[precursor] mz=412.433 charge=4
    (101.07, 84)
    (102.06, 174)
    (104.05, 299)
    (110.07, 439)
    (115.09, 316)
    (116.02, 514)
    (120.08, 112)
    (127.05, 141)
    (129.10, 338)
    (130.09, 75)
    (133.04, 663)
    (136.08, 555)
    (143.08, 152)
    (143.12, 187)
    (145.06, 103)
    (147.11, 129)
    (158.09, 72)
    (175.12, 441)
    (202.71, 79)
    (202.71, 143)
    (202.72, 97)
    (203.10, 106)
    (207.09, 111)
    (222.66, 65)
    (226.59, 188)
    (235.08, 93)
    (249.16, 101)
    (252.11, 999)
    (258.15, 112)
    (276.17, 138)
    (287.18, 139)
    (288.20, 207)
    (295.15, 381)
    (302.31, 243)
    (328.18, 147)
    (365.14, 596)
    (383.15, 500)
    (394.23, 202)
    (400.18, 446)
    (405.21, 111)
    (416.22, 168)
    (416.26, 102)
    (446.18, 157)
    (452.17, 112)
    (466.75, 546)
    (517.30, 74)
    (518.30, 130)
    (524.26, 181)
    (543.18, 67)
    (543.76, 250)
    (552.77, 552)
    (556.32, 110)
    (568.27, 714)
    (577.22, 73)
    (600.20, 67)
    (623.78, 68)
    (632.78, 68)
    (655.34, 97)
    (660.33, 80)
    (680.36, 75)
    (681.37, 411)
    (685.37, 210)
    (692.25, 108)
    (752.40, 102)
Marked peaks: y1 +R = 175.12, y2 +I = 288.20, y3 2+ +R = 222.66, y4 2+ +E = 287.18, y6 2+ +EE = 416.22, y7 2+ +T = 466.75, y8 2+ +D = 524.26, y9 2+ +G = 552.77, y10 2+ +C(cam) = 632.78, b2 +HN = 252.11, b3 +M = 383.15, b4 +C(cam) = 543.18, b5 +G = 600.20, y1-NH3 = 158.09, y4-NH3 = 556.32, y5-NH3 = 685.37, y9-H2O 2+ = 543.76, y10-H2O 2+ = 623.78, b2-NH3 = 235.08, b3-H2O = 365.14, imm E = 102.06, imm M = 104.05, imm H = 110.07, imm C(cam) = 133.04
Match: HNMC(cam)GDTEEERIR - 99%
Mods: carbamidomethylation on C4
Chemical formula: C63H103N23O25S2
Calculated mass: 1645.6937 Da
Backbone bonds with an ion: 10 of 12
Protein's organism: Bos taurus

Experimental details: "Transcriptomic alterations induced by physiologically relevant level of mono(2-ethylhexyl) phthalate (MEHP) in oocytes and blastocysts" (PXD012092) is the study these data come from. Sample species: Bos taurus. The sample: material: in vitro matured oocytes (pool of 200). Proteins were cut into peptides with trypsin. Acquired on Q Exactive.